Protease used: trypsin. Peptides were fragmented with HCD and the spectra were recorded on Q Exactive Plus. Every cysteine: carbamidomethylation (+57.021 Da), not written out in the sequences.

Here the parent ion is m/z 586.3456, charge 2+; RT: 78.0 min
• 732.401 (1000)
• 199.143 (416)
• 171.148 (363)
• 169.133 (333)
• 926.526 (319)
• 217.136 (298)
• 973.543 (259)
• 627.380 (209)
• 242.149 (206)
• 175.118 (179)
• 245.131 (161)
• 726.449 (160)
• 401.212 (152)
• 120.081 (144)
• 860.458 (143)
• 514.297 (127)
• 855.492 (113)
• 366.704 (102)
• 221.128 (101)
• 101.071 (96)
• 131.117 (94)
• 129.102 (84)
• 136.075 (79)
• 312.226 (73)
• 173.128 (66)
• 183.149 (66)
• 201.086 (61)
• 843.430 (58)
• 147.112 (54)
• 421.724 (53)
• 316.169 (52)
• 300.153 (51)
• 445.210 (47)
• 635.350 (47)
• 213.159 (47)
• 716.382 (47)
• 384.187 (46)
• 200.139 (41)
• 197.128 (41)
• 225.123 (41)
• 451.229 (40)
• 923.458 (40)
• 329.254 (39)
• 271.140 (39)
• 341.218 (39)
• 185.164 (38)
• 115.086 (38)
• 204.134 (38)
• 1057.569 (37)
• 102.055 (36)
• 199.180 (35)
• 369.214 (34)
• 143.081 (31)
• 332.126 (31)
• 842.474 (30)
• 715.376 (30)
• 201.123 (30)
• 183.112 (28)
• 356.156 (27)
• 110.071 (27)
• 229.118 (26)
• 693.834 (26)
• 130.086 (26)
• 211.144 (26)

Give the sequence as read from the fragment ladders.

The neutral mass of the precursor (m/z 586.3456, 2+) is 1170.677 Da.

Series: y; read from: C-terminus; start: water plus a proton (19.018):
y1 175.118: +156.100 = R
y3 451.229: +276.111 = a gap, perhaps E + F
y5 635.350: +184.121 = a gap, perhaps A + L/I
y6 732.401: +97.051 = P
y7 860.458: +128.057 = Q
y8 973.543: +113.085 = L/I
Final y -> MH+: 198.14 = a gap consistent with V + V

Series: b; read from: N-terminus; start: a proton (1.007):
b2 199.143: +198.136 = a gap consistent with V + V
b3 312.226: +113.083 = L/I

From these steps alone: <198.136>LQP<184.121><276.111>R. Each L may be isoleucine.

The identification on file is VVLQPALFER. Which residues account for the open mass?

198.136: VV, 198.137 by calculation
184.121: AL, 184.121 by calculation
276.111: FE, 276.111 by calculation
Its calculated mass is 1170.676 Da, and the precursor gives 1170.677.

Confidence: 0.99
Interpreted peaks: imm Q (101.071) | imm E (102.055) | imm F (120.081) | a2 (171.148) | y1 (175.118) | internal VL-CO (185.164) | b2 (199.143) | internal VL (213.159) | internal LQ (242.149) | b3 (312.226) | internal VLQ (341.218) | y6(2+) (366.704) | y7-H2O(2+) (421.724) | y3 (451.229) | y5 (635.350) | y6-NH3 (715.376) | y6 (732.401) | y7-NH3 (843.430) | y7 (860.458) | y8 (973.543)